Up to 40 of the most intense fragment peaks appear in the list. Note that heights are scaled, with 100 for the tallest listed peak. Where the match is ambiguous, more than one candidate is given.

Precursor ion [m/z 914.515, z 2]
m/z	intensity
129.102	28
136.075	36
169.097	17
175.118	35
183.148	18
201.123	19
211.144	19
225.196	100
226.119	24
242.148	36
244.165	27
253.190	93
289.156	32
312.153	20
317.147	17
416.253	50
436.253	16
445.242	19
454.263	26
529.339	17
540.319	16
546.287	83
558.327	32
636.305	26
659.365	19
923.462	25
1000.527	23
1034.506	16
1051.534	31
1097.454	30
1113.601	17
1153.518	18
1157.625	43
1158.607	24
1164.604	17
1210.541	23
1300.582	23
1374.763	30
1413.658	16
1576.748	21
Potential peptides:
1. (+26.02)-LLSNPLLQTYLPNSTK - low
Peak assignments: 129.102 (y1-H2O) | 136.075 (Imm-Y) | 225.196 (a2) | 253.190 (b2) | 436.253 (b4-H2O) | 454.263 (b4) | 546.287 (y5) | 659.365 (y6) | 923.462 (y8) | 1034.506 (y9-NH3) | 1051.534 (y9) | 1164.604 (y10) | 1374.763 (y12)

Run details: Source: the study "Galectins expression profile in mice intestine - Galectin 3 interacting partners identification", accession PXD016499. The origin of the sample is Mus musculus. Sample details: strain: C57BL/6; material: jejunum enterocytes. enzyme=trypsin. Fragmentation was carried out by HCD.